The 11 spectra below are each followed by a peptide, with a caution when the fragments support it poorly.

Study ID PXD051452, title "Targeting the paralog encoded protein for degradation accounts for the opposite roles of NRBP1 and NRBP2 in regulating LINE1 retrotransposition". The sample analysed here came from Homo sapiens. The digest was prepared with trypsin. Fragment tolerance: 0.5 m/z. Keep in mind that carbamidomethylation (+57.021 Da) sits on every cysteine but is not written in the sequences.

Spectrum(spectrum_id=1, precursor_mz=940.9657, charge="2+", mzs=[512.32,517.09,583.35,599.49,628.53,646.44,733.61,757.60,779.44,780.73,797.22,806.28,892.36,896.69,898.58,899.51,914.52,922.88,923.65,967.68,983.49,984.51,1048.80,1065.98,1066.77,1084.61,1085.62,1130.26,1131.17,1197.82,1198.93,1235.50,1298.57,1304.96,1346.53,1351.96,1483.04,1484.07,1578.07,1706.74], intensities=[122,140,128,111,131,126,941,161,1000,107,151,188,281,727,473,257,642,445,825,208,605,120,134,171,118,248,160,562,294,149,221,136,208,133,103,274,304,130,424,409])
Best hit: [+26.0157]-DSGIIATLTSYSENVER
Estimated confidence: highly likely
Alternatives: none in contention
Mass error: +0.3 ppm
Matched peaks:
779.44 → b(8)-H2O+
733.61 → y(6)+
896.69 → y(7)+
983.49 → y(8)+
898.58 → b(9)+
1578.07 → b(15)+
1706.74 → b(16)+
1483.04 → y(13)+
899.51 → b(9)+ isotope
1084.61 → y(9)+
967.68 → b(10)-H2O+
1298.57 → y(11)+
1085.62 → y(9)+ isotope
1197.82 → y(10)+
517.09 → y(4)+
1235.50 → b(12)+
628.53 → y(5)-H2O+
1484.07 → y(13)+ isotope
583.35 → b(6)+
646.44 → y(5)+
512.32 → b(5)+
984.51 → y(8)+ isotope
599.49 → y(10)++

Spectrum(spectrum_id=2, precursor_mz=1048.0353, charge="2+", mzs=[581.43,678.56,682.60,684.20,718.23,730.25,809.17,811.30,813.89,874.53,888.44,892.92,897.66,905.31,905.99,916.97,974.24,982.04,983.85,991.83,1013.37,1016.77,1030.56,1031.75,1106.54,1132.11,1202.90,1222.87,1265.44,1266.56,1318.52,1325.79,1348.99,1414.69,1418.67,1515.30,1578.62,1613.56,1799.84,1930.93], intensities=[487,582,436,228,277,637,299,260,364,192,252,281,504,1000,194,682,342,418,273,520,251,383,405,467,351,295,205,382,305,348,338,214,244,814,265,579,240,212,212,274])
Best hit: VADPVVTFCETVVE[+14.0157]TSSLK
Estimated confidence: less likely
Alternatives: none in contention
Matched peaks:
905.31 → y(16)++
678.56 → y(6)+
581.43 → b(6)+
682.60 → b(7)+
1106.54 → y(10)+
1266.56 → y(11)+
1318.52 → b(12)+
1930.93 → b(18)-H2O+
811.30 → b(8)-H2O+
1613.56 → y(14)+

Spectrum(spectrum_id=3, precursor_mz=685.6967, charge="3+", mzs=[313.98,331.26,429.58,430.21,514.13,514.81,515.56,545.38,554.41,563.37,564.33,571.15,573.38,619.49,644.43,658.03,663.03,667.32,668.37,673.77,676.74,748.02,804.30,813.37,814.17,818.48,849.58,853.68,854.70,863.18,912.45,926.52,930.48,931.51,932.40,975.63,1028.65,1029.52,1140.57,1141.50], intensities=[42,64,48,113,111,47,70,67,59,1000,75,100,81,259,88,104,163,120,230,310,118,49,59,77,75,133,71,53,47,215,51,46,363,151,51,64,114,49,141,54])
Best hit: LSSW[+3.9949]HTDVPPISSTLVPSK
Estimated confidence: less likely
Alternatives: none in contention
Matched peaks:
563.37 → y(11)++
930.48 → b(8)+
619.49 → b(11)++
863.18 → b(16)++
663.03 → b(12)++
818.48 → y(8)+
1028.65 → y(10)+
430.21 → y(4)+
514.13 → b(9)++
644.43 → y(6)+
331.26 → y(3)+
912.45 → b(8)-H2O+
1029.52 → y(10)+ isotope
748.02 → b(14)-H2O++

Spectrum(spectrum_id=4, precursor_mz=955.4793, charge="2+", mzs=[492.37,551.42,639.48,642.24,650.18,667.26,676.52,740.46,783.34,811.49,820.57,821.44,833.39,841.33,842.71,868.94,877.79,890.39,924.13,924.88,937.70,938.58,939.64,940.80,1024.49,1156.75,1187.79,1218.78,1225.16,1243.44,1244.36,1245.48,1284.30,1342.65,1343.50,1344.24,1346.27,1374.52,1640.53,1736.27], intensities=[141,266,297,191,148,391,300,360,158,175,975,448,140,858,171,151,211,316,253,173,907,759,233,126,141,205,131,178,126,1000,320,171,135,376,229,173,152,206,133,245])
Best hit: GVNPSLVSW[+15.9949]LTTM[+31.9898]MGLR
Estimated confidence: more likely than not
Alternatives: GVNPSLVSW[+31.9898]LTTMM[+15.9949]GLR - less likely
Matched peaks, assuming the first:
1243.44 → y(10)+
820.57 → y(14)++
841.33 → y(7)+
667.26 → b(7)+
1342.65 → y(11)+
740.46 → y(6)+
1244.36 → y(10)+ isotope
639.48 → y(5)+ or a(7)+
551.42 → b(6)-NH3+
1343.50 → y(11)+ isotope
877.79 → y(15)++
1156.75 → y(9)+
811.49 → y(14)-H2O++

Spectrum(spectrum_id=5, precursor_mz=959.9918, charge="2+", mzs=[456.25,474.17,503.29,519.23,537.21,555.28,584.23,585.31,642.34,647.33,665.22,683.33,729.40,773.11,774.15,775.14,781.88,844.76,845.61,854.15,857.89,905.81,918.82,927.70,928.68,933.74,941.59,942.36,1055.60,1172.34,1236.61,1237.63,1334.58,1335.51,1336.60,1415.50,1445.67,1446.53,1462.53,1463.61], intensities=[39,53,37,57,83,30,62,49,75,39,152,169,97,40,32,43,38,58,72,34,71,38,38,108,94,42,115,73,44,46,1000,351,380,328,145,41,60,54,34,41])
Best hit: [+26.0157]-ADSGPTQPPLSLSPAPETK
Estimated confidence: about even
Alternatives: none in contention
Matched peaks:
1236.61 → y(12)+
1237.63 → y(12)+ isotope
683.33 → b(7)+
665.22 → b(7)-H2O+
729.40 → y(7)+
537.21 → b(6)-H2O+
642.34 → y(6)+
1445.67 → b(15)+
1446.53 → b(15)+ isotope
474.17 → y(4)+
781.88 → y(15)++
854.15 → y(17)++
555.28 → b(6)+

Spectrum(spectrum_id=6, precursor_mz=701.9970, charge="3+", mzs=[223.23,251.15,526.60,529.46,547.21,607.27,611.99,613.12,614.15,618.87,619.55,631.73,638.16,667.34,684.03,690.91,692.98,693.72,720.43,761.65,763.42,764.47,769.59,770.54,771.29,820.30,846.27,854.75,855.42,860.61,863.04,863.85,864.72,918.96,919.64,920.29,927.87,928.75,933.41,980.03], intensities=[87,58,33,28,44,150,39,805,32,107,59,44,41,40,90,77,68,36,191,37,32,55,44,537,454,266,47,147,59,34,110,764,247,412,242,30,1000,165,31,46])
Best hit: SYQSVTCQVTHEGHTVE[+14.0157]K
Estimated confidence: less likely
Alternatives: SYQSVTCQVTHE[+14.0157]GHTVEK - less likely
Matched peaks, assuming the first:
927.87 → y(16)++
863.85 → y(15)++
770.54 → y(13)++
820.30 → y(14)++
854.75 → y(15)-H2O++ or y(15)-NH3++
618.87 → y(16)+++
223.23 → a(2)+
251.15 → b(2)+
526.60 → y(9)++
933.41 → y(8)-NH3+

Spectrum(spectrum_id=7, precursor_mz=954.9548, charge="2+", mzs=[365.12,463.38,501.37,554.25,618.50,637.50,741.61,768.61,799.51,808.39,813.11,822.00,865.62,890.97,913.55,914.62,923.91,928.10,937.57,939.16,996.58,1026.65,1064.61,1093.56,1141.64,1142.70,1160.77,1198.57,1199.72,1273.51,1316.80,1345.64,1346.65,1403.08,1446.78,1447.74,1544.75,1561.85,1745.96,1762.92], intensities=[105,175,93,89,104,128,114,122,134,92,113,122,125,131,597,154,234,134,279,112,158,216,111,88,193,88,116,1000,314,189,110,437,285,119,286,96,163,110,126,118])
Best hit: IYADTFGDINYQE[+14.0157]FAK
Estimated confidence: highly likely
Alternatives: none in contention
Formula: C89H125N19O28; Mass error: +0.5 ppm
Matched peaks:
1198.57 → y(10)+
913.55 → y(7)+
1345.64 → y(11)+
1199.72 → y(10)+ isotope
1446.78 → y(12)+
1346.65 → y(11)+ isotope
1026.65 → y(8)+
1141.64 → y(9)+
463.38 → b(4)+
1544.75 → b(13)+
996.58 → b(9)+
914.62 → y(7)+ isotope
799.51 → y(6)+
1745.96 → b(15)-NH3+
768.61 → b(7)+
1762.92 → b(15)+
1561.85 → y(13)+
618.50 → y(5)-H2O+
1447.74 → y(12)+ isotope
1142.70 → y(9)+ isotope
1093.56 → b(10)-NH3+

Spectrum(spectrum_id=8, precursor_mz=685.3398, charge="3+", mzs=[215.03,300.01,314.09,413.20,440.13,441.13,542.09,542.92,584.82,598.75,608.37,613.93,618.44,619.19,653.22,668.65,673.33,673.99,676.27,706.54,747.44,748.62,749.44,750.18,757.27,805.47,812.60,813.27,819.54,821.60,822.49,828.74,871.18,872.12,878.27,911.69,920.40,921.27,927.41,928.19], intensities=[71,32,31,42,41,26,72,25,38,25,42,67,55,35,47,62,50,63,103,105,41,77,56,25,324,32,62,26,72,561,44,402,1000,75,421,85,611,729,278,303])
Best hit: AE[+14.0157]VVETTQVYTEEETRR
Estimated confidence: about even
Alternatives: AEVVE[+14.0157]TTQVYTEEETRR - less likely
Matched peaks, assuming the first:
871.18 → y(14)++
920.40 → y(7)+
821.60 → y(13)++
757.27 → y(12)++
706.54 → y(11)++
911.69 → y(15)-H2O++
215.03 → b(2)+
618.44 → b(11)++
673.33 → y(5)-NH3+
413.20 → b(4)+
747.44 → b(13)++

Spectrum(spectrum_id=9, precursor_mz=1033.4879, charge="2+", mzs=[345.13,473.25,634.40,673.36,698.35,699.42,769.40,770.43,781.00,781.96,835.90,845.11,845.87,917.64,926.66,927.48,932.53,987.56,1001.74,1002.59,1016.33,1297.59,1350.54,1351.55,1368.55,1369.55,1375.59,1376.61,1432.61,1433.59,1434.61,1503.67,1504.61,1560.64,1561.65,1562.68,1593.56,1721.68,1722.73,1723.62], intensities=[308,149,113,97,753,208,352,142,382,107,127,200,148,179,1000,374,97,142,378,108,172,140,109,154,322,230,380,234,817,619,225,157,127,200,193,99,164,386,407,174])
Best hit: TIYQGAGPM[+31.9898]QAM[+15.9949]APQGAPTK
Estimated confidence: highly likely
Alternatives: none in contention
Formula: C87H140N24O30S2; Mass error: +0.2 ppm
Matched peaks:
926.66 → y(18)++
1432.61 → y(14)+
698.35 → y(7)+
1433.59 → y(14)+ isotope
1722.73 → b(17)+ isotope
1721.68 → b(17)+
781.00 → y(16)++
1375.59 → y(13)+
769.40 → y(8)+
1368.55 → b(13)+
345.13 → y(3)+
1376.61 → y(13)+ isotope
1369.55 → b(13)+ isotope
699.42 → y(7)+ isotope
1560.64 → y(16)+
845.11 → y(17)++
1561.65 → y(16)+ isotope
1593.56 → b(15)+
1503.67 → y(15)+
1351.55 → b(13)-NH3+
473.25 → y(5)+
987.56 → y(10)+
1297.59 → b(12)+
835.90 → y(17)-H2O++
1504.61 → y(15)+ isotope
634.40 → b(6)+
1350.54 → b(13)-H2O+
673.36 → b(7)-H2O+

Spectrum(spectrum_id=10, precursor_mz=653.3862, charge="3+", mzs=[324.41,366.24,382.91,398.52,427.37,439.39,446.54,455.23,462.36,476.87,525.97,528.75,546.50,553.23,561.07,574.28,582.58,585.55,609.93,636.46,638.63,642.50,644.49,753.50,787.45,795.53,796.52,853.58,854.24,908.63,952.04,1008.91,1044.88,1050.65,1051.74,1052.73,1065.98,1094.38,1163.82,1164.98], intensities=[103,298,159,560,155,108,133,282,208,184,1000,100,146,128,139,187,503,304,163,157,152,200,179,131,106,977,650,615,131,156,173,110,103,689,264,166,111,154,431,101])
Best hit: [+26.0157]-LLDVDNRVVLPIEAPIR
Estimated confidence: about even
Alternatives: none in contention
Matched peaks:
525.97 → b(9)++
795.53 → y(7)+
1050.65 → b(9)+
796.52 → y(7)+ isotope
853.58 → y(15)++
398.52 → y(7)++
582.58 → b(10)++
1163.82 → b(10)+
585.55 → y(5)+
455.23 → y(8)++
1051.74 → b(9)+ isotope
908.63 → y(8)+
439.39 → y(4)-NH3+ or a(4)+
1164.98 → b(10)+ isotope

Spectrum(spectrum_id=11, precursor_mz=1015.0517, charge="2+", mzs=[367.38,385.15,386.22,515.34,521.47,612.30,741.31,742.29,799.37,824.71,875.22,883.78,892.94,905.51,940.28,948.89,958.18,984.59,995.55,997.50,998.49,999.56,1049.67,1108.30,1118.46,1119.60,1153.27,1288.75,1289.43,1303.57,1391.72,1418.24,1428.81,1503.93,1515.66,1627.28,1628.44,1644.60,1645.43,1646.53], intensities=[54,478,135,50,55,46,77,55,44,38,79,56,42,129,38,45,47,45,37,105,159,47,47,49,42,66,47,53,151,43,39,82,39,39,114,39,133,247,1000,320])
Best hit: GLIEIISNAAE[+14.0157]YENIPIR
Estimated confidence: less likely
Alternatives: none in contention
Matched peaks:
385.15 → y(3)+
1644.60 → b(15)+
386.22 → y(3)+ isotope
741.31 → y(6)+
1288.75 → b(12)+
612.30 → y(5)+
1303.57 → y(11)+
1118.46 → y(9)+